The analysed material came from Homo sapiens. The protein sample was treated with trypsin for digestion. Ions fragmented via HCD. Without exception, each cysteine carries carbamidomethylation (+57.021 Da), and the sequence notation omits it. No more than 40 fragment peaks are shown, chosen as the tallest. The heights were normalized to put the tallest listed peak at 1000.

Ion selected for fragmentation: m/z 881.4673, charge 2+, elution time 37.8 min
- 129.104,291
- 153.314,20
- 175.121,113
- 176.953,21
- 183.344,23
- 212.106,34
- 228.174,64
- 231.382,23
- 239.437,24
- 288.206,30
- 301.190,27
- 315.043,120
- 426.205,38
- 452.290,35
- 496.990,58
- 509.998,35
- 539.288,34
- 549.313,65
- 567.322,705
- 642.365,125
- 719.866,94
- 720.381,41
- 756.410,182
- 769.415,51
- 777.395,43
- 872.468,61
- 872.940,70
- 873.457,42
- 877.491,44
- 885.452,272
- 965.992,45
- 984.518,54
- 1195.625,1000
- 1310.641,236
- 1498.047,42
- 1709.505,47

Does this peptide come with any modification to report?
Yes, record cyclisation to pyroglutamate on the N-terminus.

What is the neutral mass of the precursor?
Neutral mass = 2 × (m/z − 1.00728) = 1760.920 Da.

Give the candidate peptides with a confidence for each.
[-17.0265]-QLVKDPNVENPEQIR 99%

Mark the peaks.
y1 at 175.121, int. PN at 212.106, int. VK at 228.174, y2 at 288.206, int. DPNV at 426.205, b4 at 452.290, b5-H2O at 549.313, b5 at 567.322, y5 at 642.365, y12 2+ at 719.866, y6 at 756.410, y13 2+ at 769.415, prec-H2O 2+ at 872.468, prec-NH3 2+ at 872.940, b8 at 877.491, y7 at 885.452, y8 at 984.518, y10 at 1195.625, y11 at 1310.641

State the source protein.
Telomerase-binding protein EST1A (SMG6, Q86US8), residues 657 to 671.